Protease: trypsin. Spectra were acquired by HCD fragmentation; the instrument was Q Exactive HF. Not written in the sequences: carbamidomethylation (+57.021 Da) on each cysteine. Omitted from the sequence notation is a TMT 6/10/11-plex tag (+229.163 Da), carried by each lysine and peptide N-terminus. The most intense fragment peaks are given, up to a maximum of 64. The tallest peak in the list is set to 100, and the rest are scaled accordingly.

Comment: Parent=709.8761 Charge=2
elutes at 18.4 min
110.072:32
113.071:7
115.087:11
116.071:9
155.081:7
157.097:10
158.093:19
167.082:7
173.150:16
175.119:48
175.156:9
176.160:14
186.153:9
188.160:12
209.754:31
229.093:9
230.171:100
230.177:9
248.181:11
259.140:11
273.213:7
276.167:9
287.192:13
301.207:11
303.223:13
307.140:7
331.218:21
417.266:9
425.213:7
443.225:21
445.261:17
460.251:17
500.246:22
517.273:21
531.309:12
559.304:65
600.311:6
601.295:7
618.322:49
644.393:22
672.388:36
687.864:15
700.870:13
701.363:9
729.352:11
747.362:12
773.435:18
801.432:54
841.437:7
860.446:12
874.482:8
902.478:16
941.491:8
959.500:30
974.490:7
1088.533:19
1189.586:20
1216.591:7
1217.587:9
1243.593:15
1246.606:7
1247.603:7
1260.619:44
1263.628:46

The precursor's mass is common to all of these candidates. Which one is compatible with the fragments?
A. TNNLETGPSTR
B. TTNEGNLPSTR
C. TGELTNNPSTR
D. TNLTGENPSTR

Best fit: A
A count of matched b and y ions gives 17 for A, 6 for B, 8 for C and 8 for D.

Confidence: confident, 99%
Peaks accounted for:
y(1)+ 175.12
y(2)+ 276.17
y(4)+ 460.25
y(5)+ 517.27
y(5)++ 259.14
y(6)+ 618.32
y(7)+ 747.36
y(8)+ 860.45
y(9)+ 974.49
y(10)+ 1088.53
b(1)+ 331.22
b(2)+ 445.26
b(3)+ 559.30
b(4)+ 672.39
b(5)+ 801.43
b(6)+ 902.48
b(7)+ 959.50
y(1)-NH3+ 158.09
y(4)-NH3+ 443.23
y(5)-NH3+ 500.25
y(6)-H2O+ 600.31
y(6)-NH3+ 601.30
y(7)-H2O+ 729.35
b(7)-H2O+ 941.49
a(1)+ 303.22
a(2)+ 417.27
a(3)+ 531.31
a(4)+ 644.39
a(5)+ 773.44
a(6)+ 874.48
parent-H2O++ 700.87
parent-NH3++ 701.36
internal GP 155.08
internal NN 229.09
whole tag 230.17